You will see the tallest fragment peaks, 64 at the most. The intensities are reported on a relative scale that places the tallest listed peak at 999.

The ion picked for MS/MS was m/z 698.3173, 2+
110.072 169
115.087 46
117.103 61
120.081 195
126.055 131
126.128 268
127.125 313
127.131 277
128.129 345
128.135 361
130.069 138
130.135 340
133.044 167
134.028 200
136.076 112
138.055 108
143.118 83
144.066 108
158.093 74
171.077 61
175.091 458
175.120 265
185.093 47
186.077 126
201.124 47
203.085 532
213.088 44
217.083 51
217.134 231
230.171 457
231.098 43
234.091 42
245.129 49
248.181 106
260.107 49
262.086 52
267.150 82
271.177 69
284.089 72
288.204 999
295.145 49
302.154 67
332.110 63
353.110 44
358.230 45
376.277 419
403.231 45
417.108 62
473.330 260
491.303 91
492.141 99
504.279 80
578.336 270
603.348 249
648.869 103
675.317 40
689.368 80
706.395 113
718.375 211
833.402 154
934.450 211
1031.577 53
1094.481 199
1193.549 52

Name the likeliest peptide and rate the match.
{"MAVC[Carbamidomethyl]TDN[Deamidated]VTDLR": "confident, 99%"}

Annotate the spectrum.
y(1) at 175.120; y(2) at 288.204; y(3) at 403.231; y(4) at 504.279; y(5) at 603.348; y(6) at 718.375; y(7) at 833.402; y(8) at 934.450; y(9) at 1094.481; y(10) at 1193.549; b(2) at 203.085; b(3) at 302.154; y(1)-NH3 at 158.093; y(2)-NH3 at 271.177; a(2) at 175.091; int(TDN[Deamidated]) at 332.110; int(C[Carbamidomethyl]TDN[Deamidated]) at 492.141; Imm-C(cam) at 133.044

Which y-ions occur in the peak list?
y1, y2, y3, y4, y5, y6, y7, y8, y9 and y10.

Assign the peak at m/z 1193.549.
The ion at m/z 1193.549 is y(10), corresponding to the last 10 residues (VCTDNVTDLR), charge 1+.

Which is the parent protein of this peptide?
Endosome/lysosome-associated apoptosis and autophagy regulator 1 (Elapor1, A2AFS3), residues 707 to 718.